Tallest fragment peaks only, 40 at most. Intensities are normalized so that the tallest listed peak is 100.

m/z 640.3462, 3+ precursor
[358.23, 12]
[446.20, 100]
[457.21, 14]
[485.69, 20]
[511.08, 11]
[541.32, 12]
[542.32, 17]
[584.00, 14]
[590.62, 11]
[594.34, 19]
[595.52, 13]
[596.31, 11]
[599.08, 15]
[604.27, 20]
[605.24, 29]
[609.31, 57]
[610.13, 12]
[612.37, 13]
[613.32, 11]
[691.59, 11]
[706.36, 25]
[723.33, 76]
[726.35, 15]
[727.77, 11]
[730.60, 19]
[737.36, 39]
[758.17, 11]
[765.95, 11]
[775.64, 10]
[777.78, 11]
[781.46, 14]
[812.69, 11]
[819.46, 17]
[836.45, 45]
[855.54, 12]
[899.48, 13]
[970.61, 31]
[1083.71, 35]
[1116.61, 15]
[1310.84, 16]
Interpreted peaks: 446.20 (y4), 609.31 (y5), 723.33 (y6), 836.45 (y7), 511.08 (y9(2+)), 781.46 (y14(2+)), 358.23 (b4), 457.21 (b5), 899.48 (b9), 970.61 (b10), 485.69 (b10(2+)), 1083.71 (b11), 542.32 (b11(2+)), 599.08 (b12(2+)), 1310.84 (b13), 737.36 (b14(2+)), 706.36 (y6-NH3), 819.46 (y7-NH3), 610.13 (y5+i)
Top hit: NSGVVSLIEALLNYPSSR
Match confidence: 0.90
Formula: C84H139N23O28 | Theoretical neutral mass: 1918.0160 Da | Precursor mass error: +0.4 ppm | Share of listed intensity explained: 66% | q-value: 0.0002 | Precursor neutral mass: 1918.017 Da | Stretches of unproven order: N1-V4, S6-E9, P15-R18

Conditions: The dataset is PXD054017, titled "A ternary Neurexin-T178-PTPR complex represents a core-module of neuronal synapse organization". Organisms in this study: Mus musculus and Rattus norvegicus. Proteins were cut into peptides with trypsin. Fragment tolerance: 0.5 m/z.